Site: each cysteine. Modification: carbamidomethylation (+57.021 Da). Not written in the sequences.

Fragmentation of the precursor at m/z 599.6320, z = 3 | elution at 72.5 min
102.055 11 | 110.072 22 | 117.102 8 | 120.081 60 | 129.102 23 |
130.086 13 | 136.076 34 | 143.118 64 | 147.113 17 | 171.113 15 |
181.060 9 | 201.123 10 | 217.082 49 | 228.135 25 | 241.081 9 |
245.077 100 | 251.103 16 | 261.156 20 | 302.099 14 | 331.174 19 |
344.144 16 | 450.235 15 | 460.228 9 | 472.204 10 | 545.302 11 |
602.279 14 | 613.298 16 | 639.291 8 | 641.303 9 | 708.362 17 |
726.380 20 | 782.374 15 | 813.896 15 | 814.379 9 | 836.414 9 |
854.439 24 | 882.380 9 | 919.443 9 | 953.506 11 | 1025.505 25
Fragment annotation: 143.118 a2 | 120.081 immonium F | 136.076 immonium Y | 1025.505 y9 | 129.102 y1-H2O | 110.072 immonium H | 261.156 y2 | 708.362 y6 | 147.113 y1 | 813.896 y14++ | 171.113 b2 | 130.086 y1-NH3 | 545.302 y5
Best match: GLFGIHM[Oxidation]PGYYNAVNK
Chance of being right: 0.90
Mods: oxidation on M7; Molecular formula: C83H121N21O22S; Calculated mass: 1795.8716 Da; Precursor mass error: +1.4 ppm; Bonds covered: 6 of 15; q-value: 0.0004; Measured neutral mass: 1795.874 Da; Residues whose order the peaks leave open: G1-L2, F3-M7, P8-Y10, N12-V14

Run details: The biological source of the sample is Arabidopsis thaliana. The enzyme used for digestion was trypsin. Acquisition: HCD on Q Exactive HF.